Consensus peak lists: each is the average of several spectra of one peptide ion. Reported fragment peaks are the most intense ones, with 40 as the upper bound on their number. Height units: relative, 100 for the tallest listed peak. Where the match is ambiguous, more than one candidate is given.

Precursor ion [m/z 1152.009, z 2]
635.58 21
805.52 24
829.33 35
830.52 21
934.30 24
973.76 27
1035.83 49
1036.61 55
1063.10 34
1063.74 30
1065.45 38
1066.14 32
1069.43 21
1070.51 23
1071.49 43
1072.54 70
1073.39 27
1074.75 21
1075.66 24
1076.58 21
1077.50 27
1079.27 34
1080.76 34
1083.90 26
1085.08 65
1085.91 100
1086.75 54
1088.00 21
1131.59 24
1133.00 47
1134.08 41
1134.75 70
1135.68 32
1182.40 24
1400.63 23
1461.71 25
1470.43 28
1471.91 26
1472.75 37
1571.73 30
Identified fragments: 635.58: b6; 805.52: y7; 1071.49: y9; 1072.54: y10-98; 1073.39: y10-98+i; 1134.75: b11-98; 1135.68: b11-98+i; 1400.63: b13-98
Possible sequences:
  (me2)-VLSHAVS(ph)ESDVS(ph)VHSTFASR | less likely
  (me2)-VLS(ph)HAVSESDVS(ph)VHSTFASR | less likely
  (me2)-VLSHAVSES(ph)DVS(ph)VHSTFASR | less likely
The site of the modification is ambiguous.

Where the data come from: The sample was obtained from Arabidopsis thaliana. Frag. method: CID. Fragment masses are of low resolution, good to about 0.5 m/z.